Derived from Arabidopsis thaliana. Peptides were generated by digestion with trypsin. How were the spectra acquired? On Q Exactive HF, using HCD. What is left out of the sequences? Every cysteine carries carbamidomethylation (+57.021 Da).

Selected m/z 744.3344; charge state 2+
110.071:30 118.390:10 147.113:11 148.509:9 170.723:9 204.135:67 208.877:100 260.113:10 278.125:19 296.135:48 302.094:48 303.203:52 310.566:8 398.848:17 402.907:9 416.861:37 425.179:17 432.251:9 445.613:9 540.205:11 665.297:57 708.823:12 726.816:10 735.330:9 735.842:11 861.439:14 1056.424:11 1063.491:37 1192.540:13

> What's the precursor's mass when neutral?
1486.654 Da, found by subtracting 1.00728 from the m/z and multiplying the difference by 2.

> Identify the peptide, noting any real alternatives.
ASHEDSGESGVEVGK
Confidence in the match: 0.99

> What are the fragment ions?
  147.113 y1
  204.135 y2
  303.203 y3
  861.439 y9
  1063.491 y11
  1192.540 y12
  665.297 y13++
  708.823 y14++
  296.135 b3
  425.179 b4
  540.205 b5
  1056.424 b11
  278.125 b3-H2O
  735.330 precursor-H2O++
  110.071 immonium H